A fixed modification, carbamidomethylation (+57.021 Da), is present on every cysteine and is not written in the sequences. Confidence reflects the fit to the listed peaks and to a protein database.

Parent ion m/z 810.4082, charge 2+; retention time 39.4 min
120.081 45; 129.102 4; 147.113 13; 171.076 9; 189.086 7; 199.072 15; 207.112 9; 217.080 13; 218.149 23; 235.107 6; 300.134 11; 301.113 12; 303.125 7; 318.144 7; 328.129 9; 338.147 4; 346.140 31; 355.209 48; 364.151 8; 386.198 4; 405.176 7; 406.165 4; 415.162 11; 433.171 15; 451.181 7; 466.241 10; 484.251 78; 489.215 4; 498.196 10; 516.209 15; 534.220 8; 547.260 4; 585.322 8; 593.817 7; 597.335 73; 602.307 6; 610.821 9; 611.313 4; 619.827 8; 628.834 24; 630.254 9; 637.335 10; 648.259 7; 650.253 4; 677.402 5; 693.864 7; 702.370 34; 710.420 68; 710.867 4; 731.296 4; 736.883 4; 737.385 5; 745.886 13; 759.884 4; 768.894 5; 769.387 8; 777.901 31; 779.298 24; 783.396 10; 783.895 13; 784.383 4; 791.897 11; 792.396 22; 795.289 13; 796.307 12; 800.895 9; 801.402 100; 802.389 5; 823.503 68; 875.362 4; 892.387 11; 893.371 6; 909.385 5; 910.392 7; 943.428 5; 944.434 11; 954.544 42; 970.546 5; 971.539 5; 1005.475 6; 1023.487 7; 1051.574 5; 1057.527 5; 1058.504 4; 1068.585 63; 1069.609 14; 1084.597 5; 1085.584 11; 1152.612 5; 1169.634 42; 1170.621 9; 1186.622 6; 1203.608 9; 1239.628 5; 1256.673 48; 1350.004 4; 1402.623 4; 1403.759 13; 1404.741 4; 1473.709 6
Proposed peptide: ESFSTNMLLIEHAK
How sure: 99%
Modified residues: none
Precursor mass error: -0.4 ppm
Bonds covered: 13 of 13
Annotated peaks:
120.081: imm F
129.102: y1-H2O
147.113: y1
189.086: a2
199.072: b2-H2O
207.112: internal-SF-CO
217.080: b2
218.149: y2
235.107: internal-SF
338.147: internal-EHA
346.140: b3-H2O
355.209: y3
364.151: b3
433.171: b4-H2O
451.181: b4
466.241: y4-H2O
484.251: y4
534.220: b5-H2O
585.322: y10^2
597.335: y5
619.827: y11-H2O^2
628.834: y11^2
648.259: b6-H2O
693.864: y12-NH3^2
702.370: y12^2
710.420: y6
736.883: y13-H2O^2
737.385: y13-H2O^2+i
745.886: y13^2
779.298: b7-H2O
801.402: precursor-H2O^2
823.503: y7
892.387: b8-H2O
893.371: b8-NH3
910.392: b8
954.544: y8
1005.475: b9-H2O
1023.487: b9
1068.585: y9
1152.612: y10-NH3
1169.634: y10
1239.628: y11-NH3
1256.673: y11
1473.709: b13

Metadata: Sample details: run type: standard. How were the ions fragmented? By HCD. The sample consists of synthetic peptides.